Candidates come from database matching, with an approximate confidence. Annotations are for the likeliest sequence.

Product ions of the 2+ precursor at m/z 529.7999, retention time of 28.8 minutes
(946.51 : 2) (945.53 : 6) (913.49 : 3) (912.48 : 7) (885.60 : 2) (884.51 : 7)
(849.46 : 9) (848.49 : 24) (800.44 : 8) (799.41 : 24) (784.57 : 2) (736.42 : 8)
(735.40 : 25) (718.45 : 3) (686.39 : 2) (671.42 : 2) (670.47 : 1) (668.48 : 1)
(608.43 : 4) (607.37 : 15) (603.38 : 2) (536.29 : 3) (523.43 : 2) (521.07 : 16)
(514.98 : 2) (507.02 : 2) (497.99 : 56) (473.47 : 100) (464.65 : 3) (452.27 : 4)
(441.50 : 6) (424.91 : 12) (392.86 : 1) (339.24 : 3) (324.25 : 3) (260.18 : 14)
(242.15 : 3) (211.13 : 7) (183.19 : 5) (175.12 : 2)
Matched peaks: 260.18 = y(2), 536.29 = y(4), 607.37 = y(5), 735.40 = y(6), 848.49 = y(7), 424.91 = y(7)++, 945.53 = y(8), 473.47 = y(8)++, 211.13 = b(2), 324.25 = b(3), 452.27 = b(4), 523.43 = b(5), 670.47 = b(6), 799.41 = b(7), 912.48 = b(8), 242.15 = y(2)-H2O, 718.45 = y(6)-NH3, 183.19 = a(2), 884.51 = a(8), 521.07 = parent-H2O++, 608.43 = y(5) M+1, 736.42 = y(6) M+1, 800.44 = b(7) M+1, 849.46 = y(7) M+1, 913.49 = b(8) M+1, 946.51 = y(8) M+1
Candidates, best first: {"LPIQAM[+15.9949]EIK": 0.99}
Elemental formula: C47H83N11O14S; Calculated monoisotopic mass: 1057.5842 Da; Explained intensity: 79%; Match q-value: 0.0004; Precursor neutral mass: 1057.585 Da

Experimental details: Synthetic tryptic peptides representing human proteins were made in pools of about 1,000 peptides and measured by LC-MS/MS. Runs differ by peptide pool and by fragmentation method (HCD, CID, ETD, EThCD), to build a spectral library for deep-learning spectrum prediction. Sample conditions: run type: standard; material: synthetic tryptic peptide pool. The instrument was Orbitrap Fusion ETD, and the fragmentation method was CID. MS2 resolution: low (0.5 m/z tolerance). Material: synthetic peptides.